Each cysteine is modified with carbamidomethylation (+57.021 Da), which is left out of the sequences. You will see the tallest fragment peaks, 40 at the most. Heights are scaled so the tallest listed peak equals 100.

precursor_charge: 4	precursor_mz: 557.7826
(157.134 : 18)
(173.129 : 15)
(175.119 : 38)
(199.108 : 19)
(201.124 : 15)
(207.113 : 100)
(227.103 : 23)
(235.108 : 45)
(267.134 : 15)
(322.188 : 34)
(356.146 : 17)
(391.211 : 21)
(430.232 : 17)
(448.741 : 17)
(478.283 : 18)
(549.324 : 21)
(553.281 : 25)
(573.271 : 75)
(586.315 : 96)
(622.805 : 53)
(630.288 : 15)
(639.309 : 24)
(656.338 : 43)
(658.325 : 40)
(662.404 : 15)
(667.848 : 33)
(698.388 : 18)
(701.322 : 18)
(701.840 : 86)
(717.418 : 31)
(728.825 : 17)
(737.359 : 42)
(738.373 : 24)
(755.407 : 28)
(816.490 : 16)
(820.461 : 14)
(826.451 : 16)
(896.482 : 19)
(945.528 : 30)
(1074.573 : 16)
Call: QIREEVASAVSSSYRNEFR, very likely
Modified residues: none
Backbone bonds with an ion: 8 of 18
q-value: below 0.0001
Organism: Homo sapiens
Precursor neutral mass: 2227.101 Da
Assigned peaks: 175.119 is y1; 322.188 is y2; 553.281 is parent-H2O++++; 573.271 is y9++; 622.805 is y10++; 639.309 is b5-NH3; 656.338 is b5; 658.325 is y11++; 701.840 is y12++; 737.359 is y13++; 738.373 is b6-NH3; 755.407 is b6; 826.451 is b7

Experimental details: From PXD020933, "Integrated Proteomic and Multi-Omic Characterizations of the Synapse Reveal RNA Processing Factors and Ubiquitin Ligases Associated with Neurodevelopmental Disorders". The study's record names Homo sapiens and Mus musculus. The sample: strain: hiPSC-derived induced neurons; material: induced neurons; time: 3 weeks; extract: postsynaptic density fraction. For digestion, trypsin was used. MS2 spectra: HCD, acquired on Q Exactive.